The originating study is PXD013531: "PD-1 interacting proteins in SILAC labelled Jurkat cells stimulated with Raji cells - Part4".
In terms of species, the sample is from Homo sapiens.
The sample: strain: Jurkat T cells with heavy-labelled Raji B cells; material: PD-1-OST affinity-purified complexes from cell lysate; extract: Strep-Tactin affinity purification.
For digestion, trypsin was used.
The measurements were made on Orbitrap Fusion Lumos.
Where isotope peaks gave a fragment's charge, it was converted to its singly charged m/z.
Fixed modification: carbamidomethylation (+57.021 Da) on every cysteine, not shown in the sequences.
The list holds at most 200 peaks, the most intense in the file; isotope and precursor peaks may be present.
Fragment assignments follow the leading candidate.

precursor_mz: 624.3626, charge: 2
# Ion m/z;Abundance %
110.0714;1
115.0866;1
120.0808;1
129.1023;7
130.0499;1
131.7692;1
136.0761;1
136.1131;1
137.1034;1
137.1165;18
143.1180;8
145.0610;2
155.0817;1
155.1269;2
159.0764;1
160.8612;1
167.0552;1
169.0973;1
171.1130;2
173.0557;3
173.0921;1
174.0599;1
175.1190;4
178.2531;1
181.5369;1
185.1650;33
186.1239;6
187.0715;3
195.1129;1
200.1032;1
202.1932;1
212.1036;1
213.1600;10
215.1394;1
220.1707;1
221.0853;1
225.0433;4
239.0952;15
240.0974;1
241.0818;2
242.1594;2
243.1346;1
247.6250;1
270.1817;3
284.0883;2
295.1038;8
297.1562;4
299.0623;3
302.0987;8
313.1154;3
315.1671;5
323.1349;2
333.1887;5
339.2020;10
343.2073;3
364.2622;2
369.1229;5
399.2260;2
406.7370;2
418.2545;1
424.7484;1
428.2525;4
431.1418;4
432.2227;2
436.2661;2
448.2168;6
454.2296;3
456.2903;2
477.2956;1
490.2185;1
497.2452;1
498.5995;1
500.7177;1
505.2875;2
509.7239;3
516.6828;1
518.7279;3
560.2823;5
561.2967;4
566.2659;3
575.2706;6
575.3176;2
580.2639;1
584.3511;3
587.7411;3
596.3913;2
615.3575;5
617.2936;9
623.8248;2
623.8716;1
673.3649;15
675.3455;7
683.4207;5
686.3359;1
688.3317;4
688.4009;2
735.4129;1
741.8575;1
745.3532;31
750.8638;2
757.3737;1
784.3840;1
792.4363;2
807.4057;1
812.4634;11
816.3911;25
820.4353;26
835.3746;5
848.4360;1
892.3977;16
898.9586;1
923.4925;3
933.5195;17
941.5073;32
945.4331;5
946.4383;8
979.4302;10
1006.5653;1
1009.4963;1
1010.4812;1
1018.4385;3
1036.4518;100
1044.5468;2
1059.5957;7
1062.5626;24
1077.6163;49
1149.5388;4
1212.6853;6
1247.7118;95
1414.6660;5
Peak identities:
* 155.1269 = y(1)
* 242.1594 = y(2)
* 343.2073 = y(3)
* 456.2903 = y(4)
* 584.3511 = y(5)
* 683.4207 = y(6)
* 812.4634 = y(7)
* 406.7370 = y(7)(2+)
* 941.5073 = y(8)
* 1077.6163 = y(9)
* 171.1130 = b(2)
* 436.2661 = b(4)
* 792.4363 = b(7)
* 1006.5653 = b(9)
* 137.1165 = y(1)-18
* 923.4925 = y(8)-18
* 1059.5957 = y(9)-18
* 418.2545 = b(4)-18
* 143.1180 = a(2)
* 615.3575 = parent-18(2+)
Candidates, best first: {"GIK[Label:13C(6)15N(2)]EEVQLTSK[Label:13C(6)15N(2)]": "high, 99%"}
Mods: a heavy SILAC label on K3 and a heavy SILAC label on K11 | Precursor mass error: +0.2 ppm | Bonds covered: 9 of 10 | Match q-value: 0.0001 | Source protein: Stalled ribosome sensor GCN1 (GCN1, Q92616) | Measured neutral mass: 1246.711 Da